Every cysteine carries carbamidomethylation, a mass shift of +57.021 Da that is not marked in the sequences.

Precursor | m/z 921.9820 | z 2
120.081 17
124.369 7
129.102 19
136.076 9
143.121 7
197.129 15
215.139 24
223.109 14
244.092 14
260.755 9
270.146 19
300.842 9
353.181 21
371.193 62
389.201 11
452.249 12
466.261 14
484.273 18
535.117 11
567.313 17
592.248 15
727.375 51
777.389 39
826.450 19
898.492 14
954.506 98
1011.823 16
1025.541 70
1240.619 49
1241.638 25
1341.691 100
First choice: SSITLTSQAGAVFQSFAK (probable)
Chemical formula: C82H131N21O27; Mass error: -1.6 ppm; Matched intensity: 71%; Backbone bonds with an ion: 8 of 17; From protein: Deoxyribonuclease-2-alpha (DNASE2, O00115); Species: Homo sapiens; Precursor neutral mass: 1841.949 Da; Stretches of unproven order: S1-T4, S7-Q8, G10-A11, F13-Q14, S15-K18
Matched peaks:
  452.25 y4
  727.38 y6
  826.45 y7
  954.51 y9
  1025.54 y10
  1240.62 y12
  1341.69 y13
  389.20 b4
  129.10 y1-H2O
  270.15 b3-H2O
  371.19 b4-H2O
  484.27 b5-H2O
  197.13 int. IT-H2O
  215.14 int. IT
  120.08 imm. F

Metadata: Species sampled: Homo sapiens. The peptide ions were fragmented by HCD.